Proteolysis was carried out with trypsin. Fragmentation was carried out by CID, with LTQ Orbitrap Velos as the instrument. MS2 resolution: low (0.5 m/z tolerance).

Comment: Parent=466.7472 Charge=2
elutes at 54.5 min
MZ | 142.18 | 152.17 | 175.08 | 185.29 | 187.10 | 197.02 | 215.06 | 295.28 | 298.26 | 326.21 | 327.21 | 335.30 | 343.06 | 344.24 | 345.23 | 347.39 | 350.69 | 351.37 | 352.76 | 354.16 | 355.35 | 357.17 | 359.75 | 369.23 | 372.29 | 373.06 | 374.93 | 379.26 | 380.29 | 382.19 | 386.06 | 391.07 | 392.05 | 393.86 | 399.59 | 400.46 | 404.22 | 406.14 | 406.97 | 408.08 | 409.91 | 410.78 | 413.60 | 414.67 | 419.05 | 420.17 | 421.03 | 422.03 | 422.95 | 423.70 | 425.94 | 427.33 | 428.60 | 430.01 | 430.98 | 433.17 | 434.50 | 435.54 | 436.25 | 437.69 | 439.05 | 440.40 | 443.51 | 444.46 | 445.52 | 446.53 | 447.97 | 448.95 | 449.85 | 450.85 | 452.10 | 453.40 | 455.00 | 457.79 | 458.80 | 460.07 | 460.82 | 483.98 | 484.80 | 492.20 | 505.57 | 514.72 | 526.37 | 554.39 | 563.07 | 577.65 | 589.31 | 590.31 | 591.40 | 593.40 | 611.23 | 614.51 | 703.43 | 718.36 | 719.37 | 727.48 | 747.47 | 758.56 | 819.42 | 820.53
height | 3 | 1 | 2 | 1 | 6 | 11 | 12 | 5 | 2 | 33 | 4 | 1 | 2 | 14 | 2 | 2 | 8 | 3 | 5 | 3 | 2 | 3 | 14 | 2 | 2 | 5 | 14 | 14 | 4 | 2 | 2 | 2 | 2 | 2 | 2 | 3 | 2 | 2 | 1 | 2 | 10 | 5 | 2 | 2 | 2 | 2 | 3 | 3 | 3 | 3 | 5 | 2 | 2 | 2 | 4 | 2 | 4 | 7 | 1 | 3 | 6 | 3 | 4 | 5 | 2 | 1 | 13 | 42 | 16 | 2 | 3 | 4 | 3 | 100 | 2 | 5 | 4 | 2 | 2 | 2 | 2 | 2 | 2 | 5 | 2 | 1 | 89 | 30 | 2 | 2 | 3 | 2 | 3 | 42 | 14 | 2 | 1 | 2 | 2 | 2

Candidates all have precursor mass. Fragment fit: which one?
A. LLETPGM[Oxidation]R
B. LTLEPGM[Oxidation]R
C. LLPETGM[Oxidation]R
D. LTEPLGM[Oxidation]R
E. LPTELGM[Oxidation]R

The answer is D. b and y ions matched to peaks: 9 for A, 10 for B, 9 for C, 14 for D and 8 for E.

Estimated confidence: 99%
Marked peaks: 175.08 -> y(1); 379.26 -> y(3); 589.31 -> y(5); 718.36 -> y(6); 359.75 -> y(6)(2+); 215.06 -> b(2); 344.24 -> b(3); 554.39 -> b(5); 611.23 -> b(6); 758.56 -> b(7); 197.02 -> b(2)-18; 326.21 -> b(3)-18; 593.40 -> b(6)-18; 187.10 -> a(2); 457.79 -> p-18(2+); 380.29 -> y(3)+i; 590.31 -> y(5)+i; 719.37 -> y(6)+i